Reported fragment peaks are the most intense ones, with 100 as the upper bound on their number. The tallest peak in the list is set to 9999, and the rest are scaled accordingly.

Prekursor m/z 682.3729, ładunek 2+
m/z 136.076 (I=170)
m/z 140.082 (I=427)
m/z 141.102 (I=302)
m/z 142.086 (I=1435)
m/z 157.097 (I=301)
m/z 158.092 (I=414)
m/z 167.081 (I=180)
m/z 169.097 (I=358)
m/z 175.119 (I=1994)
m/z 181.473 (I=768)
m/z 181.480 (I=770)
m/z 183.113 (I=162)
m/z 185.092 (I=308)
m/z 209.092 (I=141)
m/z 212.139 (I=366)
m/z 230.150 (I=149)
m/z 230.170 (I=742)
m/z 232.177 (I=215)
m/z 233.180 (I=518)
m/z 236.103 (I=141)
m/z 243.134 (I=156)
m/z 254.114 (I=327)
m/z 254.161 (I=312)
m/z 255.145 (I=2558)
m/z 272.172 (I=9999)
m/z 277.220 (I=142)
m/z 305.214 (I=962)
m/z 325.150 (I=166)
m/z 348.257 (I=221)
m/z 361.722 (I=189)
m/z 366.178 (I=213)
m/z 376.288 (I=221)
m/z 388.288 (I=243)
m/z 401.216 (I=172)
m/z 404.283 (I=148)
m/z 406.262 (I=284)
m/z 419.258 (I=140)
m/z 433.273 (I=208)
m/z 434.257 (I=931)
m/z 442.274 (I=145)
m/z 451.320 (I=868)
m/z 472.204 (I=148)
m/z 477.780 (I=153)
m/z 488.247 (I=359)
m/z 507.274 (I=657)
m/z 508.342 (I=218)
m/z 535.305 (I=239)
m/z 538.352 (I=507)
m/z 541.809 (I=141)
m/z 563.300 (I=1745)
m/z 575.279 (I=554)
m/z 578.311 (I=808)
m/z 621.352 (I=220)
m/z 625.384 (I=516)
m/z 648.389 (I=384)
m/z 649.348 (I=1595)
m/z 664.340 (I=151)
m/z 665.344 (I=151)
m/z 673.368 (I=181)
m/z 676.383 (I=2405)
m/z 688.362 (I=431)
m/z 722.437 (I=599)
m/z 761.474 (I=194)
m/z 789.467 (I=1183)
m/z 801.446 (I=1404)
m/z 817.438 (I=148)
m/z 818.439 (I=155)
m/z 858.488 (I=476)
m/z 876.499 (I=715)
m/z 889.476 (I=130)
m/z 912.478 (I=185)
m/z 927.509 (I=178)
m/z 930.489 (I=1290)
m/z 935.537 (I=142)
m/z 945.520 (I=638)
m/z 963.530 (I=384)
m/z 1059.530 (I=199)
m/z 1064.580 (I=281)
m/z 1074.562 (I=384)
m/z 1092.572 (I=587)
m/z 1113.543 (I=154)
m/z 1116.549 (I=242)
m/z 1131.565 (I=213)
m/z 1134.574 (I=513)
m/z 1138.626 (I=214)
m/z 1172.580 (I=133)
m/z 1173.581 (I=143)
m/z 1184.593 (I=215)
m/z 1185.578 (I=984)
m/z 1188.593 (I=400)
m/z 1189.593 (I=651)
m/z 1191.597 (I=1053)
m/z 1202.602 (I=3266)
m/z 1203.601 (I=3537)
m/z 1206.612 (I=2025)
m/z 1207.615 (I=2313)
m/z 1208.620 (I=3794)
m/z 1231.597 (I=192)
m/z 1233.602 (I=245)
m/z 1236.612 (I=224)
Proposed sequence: (tmtpro)-EELLSSEPR
Confidence: 0.99
PTMs: a TMTpro tag on the N-terminus
Chemical formula: C52[13C]7H99N13[15N]2O21
Explained intensity: 46%
Bonds covered: 8 of 8
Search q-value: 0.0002
Source protein: Oxidation resistance protein 1 (Oxr1, Q4KMM3)
Position in protein: 350-358
Protein's organism: Mus musculus
Neutral mass: 1362.731 Da
Ions assigned: y1-NH3 158.092 | y1 175.119 | int(EL) 243.134 | y2-H2O 254.161 | y2-NH3 255.145 | y2 272.172 | tag ion 305.214 | y3 401.216 | a1 406.262 | b1 434.257 | y4 488.247 | a2 535.305 | b2 563.300 | y5 575.279 | a3 648.389 | prec-H2O 2+ 673.368 | b3 676.383 | y6 688.362 | a4 761.474 | b4 789.467 | y7 801.446 | b5-H2O 858.488 | b5 876.499 | y8-H2O 912.478 | y8 930.489 | a6 935.537 | b6-H2O 945.520 | b6 963.530 | a7 1064.580 | b7-H2O 1074.562 | b7 1092.572

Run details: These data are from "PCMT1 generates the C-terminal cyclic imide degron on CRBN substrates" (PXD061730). The study's record names Homo sapiens and Mus musculus. Sample details: run type: fraction series; material: hippocampus; tmt channels: wild type and Crbn knockout mice (4 each); fraction: 10. Cleaved with trypsin. For these measurements the instrument was Orbitrap Eclipse and fragmentation was done by HCD.